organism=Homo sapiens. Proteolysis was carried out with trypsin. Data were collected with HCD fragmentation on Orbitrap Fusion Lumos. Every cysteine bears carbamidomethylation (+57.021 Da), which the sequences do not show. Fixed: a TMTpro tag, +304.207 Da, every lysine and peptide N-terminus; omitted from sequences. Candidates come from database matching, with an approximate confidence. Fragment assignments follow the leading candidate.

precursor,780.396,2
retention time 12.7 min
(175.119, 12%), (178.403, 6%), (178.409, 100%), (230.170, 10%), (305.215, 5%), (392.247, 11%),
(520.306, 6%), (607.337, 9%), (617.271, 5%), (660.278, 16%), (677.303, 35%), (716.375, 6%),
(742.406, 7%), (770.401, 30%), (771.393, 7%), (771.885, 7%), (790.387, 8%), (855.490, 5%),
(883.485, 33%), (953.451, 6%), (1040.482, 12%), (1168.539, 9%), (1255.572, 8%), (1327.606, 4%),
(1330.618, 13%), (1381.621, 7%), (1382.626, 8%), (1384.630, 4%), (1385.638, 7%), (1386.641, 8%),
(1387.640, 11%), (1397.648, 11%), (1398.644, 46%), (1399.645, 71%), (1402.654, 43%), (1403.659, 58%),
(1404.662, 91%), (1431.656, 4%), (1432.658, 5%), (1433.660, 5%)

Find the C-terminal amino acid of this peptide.
That is arginine (R).

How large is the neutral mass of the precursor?
A neutral mass of 1558.777 Da follows from (m/z − 1.00728) × 2.

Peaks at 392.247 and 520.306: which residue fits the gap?
Gap of 128.059 observed, consistent with residue mass 128.059 for glutamine (Q).

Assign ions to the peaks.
[(175.119, "y1+"), (305.215, "intact tag"), (392.247, "b1+"), (520.306, "b2+"), (607.337, "b3+"), (660.278, "y6-NH3+"), (677.303, "y6+"), (742.406, "a4+"), (770.401, "b4+"), (771.393, "precursor-H2O++"), (771.885, "precursor-NH3++"), (790.387, "y7+"), (855.490, "a5+"), (883.485, "b5+"), (953.451, "y8+"), (1040.482, "y9+"), (1168.539, "y10+")]

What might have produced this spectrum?
SQSYIPTSGCR (near certain)

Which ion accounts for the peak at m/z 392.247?
mz=392.247; ion=b1+; description=the first residue (S), charge 1+

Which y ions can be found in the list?
y1, y6, y7, y8, y9 and y10.

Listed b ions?
b1, b2, b3, b4 and b5.